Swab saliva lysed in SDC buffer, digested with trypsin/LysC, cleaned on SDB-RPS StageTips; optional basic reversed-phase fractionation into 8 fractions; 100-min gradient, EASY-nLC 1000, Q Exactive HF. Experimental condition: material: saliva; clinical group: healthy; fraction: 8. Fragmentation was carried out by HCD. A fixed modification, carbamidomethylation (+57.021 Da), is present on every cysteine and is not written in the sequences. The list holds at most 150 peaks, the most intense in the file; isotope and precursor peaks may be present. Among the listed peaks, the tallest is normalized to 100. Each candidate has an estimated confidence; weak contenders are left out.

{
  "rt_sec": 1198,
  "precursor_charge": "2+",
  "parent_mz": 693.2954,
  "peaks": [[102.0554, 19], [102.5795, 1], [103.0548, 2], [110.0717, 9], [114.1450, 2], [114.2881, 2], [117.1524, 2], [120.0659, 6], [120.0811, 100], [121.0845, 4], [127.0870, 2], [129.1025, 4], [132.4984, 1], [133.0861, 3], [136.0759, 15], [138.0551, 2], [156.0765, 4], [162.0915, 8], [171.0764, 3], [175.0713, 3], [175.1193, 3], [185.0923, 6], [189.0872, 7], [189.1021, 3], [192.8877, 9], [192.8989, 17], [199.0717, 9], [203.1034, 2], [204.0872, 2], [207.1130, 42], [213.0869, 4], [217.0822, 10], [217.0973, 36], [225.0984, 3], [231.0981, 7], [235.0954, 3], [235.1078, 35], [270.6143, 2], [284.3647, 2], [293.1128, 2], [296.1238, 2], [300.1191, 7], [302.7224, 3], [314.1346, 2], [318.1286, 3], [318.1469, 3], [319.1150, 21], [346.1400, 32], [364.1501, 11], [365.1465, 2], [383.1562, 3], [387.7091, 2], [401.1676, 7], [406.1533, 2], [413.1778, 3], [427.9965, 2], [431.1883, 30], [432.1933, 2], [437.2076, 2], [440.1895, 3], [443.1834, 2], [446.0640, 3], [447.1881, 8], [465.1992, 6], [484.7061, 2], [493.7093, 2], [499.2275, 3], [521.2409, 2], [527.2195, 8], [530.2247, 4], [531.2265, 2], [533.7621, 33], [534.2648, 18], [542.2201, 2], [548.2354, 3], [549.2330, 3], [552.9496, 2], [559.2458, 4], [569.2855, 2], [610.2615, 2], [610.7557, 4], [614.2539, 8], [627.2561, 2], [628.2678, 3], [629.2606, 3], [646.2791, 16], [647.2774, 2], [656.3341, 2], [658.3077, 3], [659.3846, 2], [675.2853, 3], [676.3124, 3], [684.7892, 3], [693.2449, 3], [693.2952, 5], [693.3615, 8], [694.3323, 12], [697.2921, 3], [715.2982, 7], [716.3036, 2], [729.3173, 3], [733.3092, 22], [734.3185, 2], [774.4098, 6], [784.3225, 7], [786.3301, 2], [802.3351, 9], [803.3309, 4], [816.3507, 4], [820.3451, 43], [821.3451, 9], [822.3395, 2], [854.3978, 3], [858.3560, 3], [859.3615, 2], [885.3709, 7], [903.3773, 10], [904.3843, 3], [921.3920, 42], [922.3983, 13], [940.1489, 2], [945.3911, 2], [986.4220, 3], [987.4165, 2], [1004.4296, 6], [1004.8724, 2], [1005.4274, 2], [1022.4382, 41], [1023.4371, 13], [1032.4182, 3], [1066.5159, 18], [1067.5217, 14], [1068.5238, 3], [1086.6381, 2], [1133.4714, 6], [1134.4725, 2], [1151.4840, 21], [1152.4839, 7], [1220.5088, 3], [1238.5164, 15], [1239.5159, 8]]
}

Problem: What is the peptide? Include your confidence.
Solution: FSQ(deam)TTSSSQHSST
How sure: confident

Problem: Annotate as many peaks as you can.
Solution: y1-H2O at 102.0554 | Imm-H at 110.0717 | y1 at 120.0659 | Imm-F at 120.0811 | Imm-F 13C at 121.0845 | internal SS at 175.0713 | internal TT-H2O at 185.0923 | y2-H2O at 189.0872 | internal SQ(deam)-H2O at 199.0717 | internal TT at 203.1034 | a2 at 207.1130 | internal Q(deam)T-H2O at 213.0869 | internal SQ(deam) at 217.0822 | b2-H2O at 217.0973 | internal HS at 225.0984 | internal Q(deam)T at 231.0981 | b2 at 235.1078 | internal SQ(deam)T-H2O at 300.1191 | internal SQ(deam)T at 318.1286 | b3-H2O at 346.1400 | b3 at 364.1501 | y4-H2O at 413.1778 | y4 at 431.1883 | y4 13C at 432.1933 | internal SSQH at 440.1895 | b4-H2O at 447.1881 | b4 at 465.1992 | y5-NH3 at 542.2201 | b5-H2O at 548.2354 | y5 at 559.2458 | y12-H2O²⁺ at 610.7557 | y6-H2O at 628.2678 | y6-NH3 at 629.2606 | y6 at 646.2791 | y6 13C at 647.2774 | precursor-NH3²⁺ at 684.7892 | precursor²⁺ at 693.2952 | y7-H2O at 715.2982 | y7-H2O 13C at 716.3036 | y7 at 733.3092 | y7 13C at 734.3185 | y8-H2O at 802.3351 | y8 at 820.3451 | y8 13C at 821.3451 | y9-H2O at 903.3773 | y9-H2O 13C at 904.3843 | y9 at 921.3920 | y9 13C at 922.3983 | y10-H2O at 1004.4296 | y10-H2O 13C at 1005.4274 | y10 at 1022.4382 | y10 13C at 1023.4371 | y11-H2O at 1133.4714 | y11-H2O 13C at 1134.4725 | y11 at 1151.4840 | y11 13C at 1152.4839 | y12-H2O at 1220.5088 | y12 at 1238.5164 | y12 13C at 1239.5159

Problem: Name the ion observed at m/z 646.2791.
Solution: m/z: 646.2791 | Ion: y6 | Description: the last 6 residues (SQHSST), charge 1+

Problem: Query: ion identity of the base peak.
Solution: It is Imm-F at m/z 120.0811: the immonium ion of phenylalanine.

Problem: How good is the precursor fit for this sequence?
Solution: A theoretical m/z of 693.2944 puts the error at +1.4 ppm.